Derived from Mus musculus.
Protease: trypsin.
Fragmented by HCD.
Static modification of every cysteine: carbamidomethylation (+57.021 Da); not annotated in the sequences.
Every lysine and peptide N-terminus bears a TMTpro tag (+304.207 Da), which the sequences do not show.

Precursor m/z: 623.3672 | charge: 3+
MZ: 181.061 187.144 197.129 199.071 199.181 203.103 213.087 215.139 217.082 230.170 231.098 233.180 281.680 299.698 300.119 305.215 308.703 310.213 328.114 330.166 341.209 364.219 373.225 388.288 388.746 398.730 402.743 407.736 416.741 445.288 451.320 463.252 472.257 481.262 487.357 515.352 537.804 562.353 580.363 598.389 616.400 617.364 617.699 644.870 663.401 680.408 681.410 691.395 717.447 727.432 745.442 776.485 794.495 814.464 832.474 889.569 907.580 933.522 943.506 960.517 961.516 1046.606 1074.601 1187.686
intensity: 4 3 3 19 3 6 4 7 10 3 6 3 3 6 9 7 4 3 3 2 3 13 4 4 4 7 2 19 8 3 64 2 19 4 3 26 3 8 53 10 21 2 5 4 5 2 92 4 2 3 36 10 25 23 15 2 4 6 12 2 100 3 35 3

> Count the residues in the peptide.
It contains 11 residues.

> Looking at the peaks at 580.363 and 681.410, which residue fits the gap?
That is a gap of 101.047, so it matches threonine (T) (residue mass 101.048).

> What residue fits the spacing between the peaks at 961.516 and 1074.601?
They sit 113.085 apart, and that matches leucine or isoleucine (L/I) (residue mass 113.084).

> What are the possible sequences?
PLTESELLTEK (99%)

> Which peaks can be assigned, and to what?
| m/z | ion |
|---|---|
| 451.320 | y1+ |
| 580.363 | y2+ |
| 681.410 | y3+ |
| 341.209 | y3++ |
| 794.495 | y4+ |
| 907.580 | y5+ |
| 515.352 | b2+ |
| 616.400 | b3+ |
| 745.442 | b4+ |
| 832.474 | b5+ |
| 961.516 | b6+ |
| 1074.601 | b7+ |
| 1187.686 | b8+ |
| 562.353 | y2-H2O+ |
| 281.680 | y2-H2O++ |
| 663.401 | y3-H2O+ |
| 776.485 | y4-H2O+ |
| 388.746 | y4-H2O++ |
| 889.569 | y5-H2O+ |
| 445.288 | y5-H2O++ |
| 598.389 | b3-H2O+ |
| 727.432 | b4-H2O+ |
| 814.464 | b5-H2O+ |
| 943.506 | b6-H2O+ |
| 487.357 | a2+ |
| 717.447 | a4+ |
| 933.522 | a6+ |
| 1046.606 | a7+ |
| 617.364 | prec-H2O+++ |
| 187.144 | internal LT-CO |
| 197.129 | internal LT-H2O |
| 199.071 | internal ES-H2O |
| 203.103 | internal TE-CO |
| 213.087 | internal TE-H2O |
| 215.139 | internal LT |
| 217.082 | internal ES |
| 231.098 | internal TE |
| 330.166 | internal SEL |
| 305.215 | whole tag |
| 617.699 | prec-H2O+++ isotope |